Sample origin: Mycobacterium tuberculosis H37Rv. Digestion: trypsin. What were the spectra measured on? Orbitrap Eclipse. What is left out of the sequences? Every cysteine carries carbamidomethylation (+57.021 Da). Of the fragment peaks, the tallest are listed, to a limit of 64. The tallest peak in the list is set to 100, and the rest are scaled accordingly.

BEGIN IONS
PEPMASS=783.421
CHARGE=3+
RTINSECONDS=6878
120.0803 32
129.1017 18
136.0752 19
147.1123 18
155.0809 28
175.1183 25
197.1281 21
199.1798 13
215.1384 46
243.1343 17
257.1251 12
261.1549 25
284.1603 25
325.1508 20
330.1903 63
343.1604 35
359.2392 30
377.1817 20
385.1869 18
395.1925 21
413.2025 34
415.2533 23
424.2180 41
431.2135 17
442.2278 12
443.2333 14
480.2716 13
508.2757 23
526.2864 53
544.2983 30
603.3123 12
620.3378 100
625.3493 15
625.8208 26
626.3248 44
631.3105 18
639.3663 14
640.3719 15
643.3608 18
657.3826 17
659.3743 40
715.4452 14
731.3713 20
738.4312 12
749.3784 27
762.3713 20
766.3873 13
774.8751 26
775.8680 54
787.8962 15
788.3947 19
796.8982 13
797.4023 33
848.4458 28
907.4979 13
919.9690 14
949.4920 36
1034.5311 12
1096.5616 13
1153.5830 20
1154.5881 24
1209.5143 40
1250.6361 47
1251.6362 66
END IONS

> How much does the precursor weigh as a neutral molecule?
That works out to 2347.241 Da: (m/z − 1.00728) × 3.

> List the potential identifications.
EISTIIVPSGTPGFTVEPVYNK
Certainty: 99%

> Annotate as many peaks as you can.
620.3378 y5, 1251.6362 y11 M+1, 526.2864 b5-H2O, 1250.6361 y11, 215.1384 a2, 424.2180 y3, 949.4920 y8, 343.1604 int(PSGT), 413.2025 b4-H2O, 120.0803 immonium F, 544.2983 b5, 848.4458 y7, 155.0809 int(PG), 749.3784 y6, 625.8208 y11 2+, 284.1603 int(VPS), 261.1549 y2, 1154.5881 y10 M+1, 415.2533 int(ISTI), 197.1281 int(VP), 1153.5830 y10, 377.1817 int(VYN), 731.3713 y6-H2O, 136.0752 immonium Y, 788.3947 y15-H2O 2+ M+1, 129.1017 y1-H2O, 631.3105 int(PGFTVE), 147.1123 y1, 243.1343 b2, 657.3826 b6, 431.2135 b4, 787.8962 y15-H2O 2+, 639.3663 b6-H2O, 1096.5616 y9, 796.8982 y15 2+, 738.4312 b7-H2O, 603.3123 y5-NH3